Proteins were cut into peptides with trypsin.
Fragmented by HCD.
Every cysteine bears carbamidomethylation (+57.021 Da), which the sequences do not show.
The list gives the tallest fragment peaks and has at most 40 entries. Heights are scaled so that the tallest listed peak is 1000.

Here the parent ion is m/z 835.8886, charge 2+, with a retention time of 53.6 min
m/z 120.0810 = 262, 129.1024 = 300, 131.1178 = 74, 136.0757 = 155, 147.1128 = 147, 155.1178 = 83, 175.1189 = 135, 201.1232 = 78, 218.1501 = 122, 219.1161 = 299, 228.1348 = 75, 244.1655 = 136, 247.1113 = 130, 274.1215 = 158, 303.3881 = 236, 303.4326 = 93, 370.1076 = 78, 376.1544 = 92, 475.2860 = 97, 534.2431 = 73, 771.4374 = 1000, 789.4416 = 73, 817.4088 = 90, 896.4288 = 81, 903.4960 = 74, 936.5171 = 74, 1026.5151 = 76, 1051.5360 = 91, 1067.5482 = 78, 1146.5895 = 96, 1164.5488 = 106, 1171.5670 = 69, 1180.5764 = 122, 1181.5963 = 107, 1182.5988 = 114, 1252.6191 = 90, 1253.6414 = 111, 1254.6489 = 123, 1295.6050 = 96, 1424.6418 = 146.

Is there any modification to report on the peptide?
Yes (oxidation on M1).

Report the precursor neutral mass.
A neutral mass of 1669.763 Da follows from (m/z − 1.00728) × 2.

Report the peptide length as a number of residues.
The peptide is 15 residues long.

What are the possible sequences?
M[+15.9949]VEDEDFSNISGLAK (prob. 0.90)

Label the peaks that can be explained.
y8-H2O+ 771.4374, y1-H2O+ 129.1024, a2+ 219.1161, Imm-F 120.0810, y1+ 147.1128, y13+ 1424.6418, b2+ 247.1113, y2+ 218.1501, y11+ 1180.5764, y5+ 475.2860, y12+ 1295.6050, b3+ 376.1544, y10+ 1051.5360, y2-NH3+ 201.1232, int(NI) 228.1348, y9+ 936.5171, y8+ 789.4416

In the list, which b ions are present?
b2 and b3.

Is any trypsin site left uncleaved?
No missed cleavages.

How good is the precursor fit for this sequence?
That is an error of +7.3 ppm, since the calculated m/z is 835.8825.

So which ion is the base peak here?
The signal at m/z 771.4374 corresponds to y8-H2O+, namely the last 8 residues (SNISGLAK), charge 1+ after loss of water.